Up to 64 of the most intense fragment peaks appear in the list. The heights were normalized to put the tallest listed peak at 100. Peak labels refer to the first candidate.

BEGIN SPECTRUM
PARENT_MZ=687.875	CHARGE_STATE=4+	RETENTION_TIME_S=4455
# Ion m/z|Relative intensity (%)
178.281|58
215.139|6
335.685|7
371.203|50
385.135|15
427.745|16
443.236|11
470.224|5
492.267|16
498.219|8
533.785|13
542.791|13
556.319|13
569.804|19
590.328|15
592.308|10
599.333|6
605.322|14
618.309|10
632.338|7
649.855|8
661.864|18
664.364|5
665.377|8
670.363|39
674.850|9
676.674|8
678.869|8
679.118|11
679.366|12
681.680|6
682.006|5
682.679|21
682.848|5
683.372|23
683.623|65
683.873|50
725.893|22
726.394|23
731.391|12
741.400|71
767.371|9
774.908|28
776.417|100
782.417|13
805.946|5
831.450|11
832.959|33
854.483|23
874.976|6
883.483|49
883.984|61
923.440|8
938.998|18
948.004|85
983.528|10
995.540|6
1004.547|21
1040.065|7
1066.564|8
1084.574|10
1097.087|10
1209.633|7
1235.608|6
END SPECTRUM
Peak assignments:
internal TL 215.139
b6^2 335.685
b7^2 371.203
b8^2 427.745
b4 443.236
b9^2 492.267
b10-H2O^2 533.785
b10^2 542.791
b5 556.319
y9^2 569.804
b11-H2O^2 590.328
y5 592.308
b11^2 599.333
y10^2 605.322
y16^3 632.338
b12^2 649.855
y11^2 661.864
b18^3 665.377
b6 670.363
p-H2O^4 683.372
p-NH3^4 683.623
p-NH3^4 13C 683.873
y12^2 725.893
y12^2 13C 726.394
b7 741.400
y13^2 776.417
b15^2 805.946
y14^2 832.959
b8 854.483
y15-NH3^2 874.976
y15^2 883.483
y15^2 13C 883.984
y16-H2O^2 938.998
y16^2 948.004
b9 983.528
y17-H2O^2 995.540
y17^2 1004.547
y18^2 1040.065
b10-H2O 1066.564
b10 1084.574
y19^2 1097.087
y10 1209.633
Peptide candidates: {"RGQTLNALETLTQLALNRYPGQYK": "secure, 99%"}
PTMs: none
Elemental formula: C121H198N36O37
Calculated mass: 2747.4719 Da
Intensity explained: 79%
Bonds covered: 14 of 23
Protein: RNA-binding protein KhpB (khpB, Q01620)
Protein's organism: Bacillus subtilis
Observed mass: 2747.471 Da
Residues the ladder does not order: R1-T4, L16-R18, P20-K24

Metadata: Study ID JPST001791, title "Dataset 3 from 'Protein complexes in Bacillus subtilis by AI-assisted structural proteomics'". Sample organism: Bacillus subtilis subsp. subtilis str. 168. Conditions of this sample: strain: 168; material: cells, soluble proteome; treatment: in-cell crosslinking with DSSO; extract: crosslinked peptides enriched by cation exchange and size exclusion chromatography. Protease used: trypsin. Mass spectrometer: Orbitrap Fusion Lumos.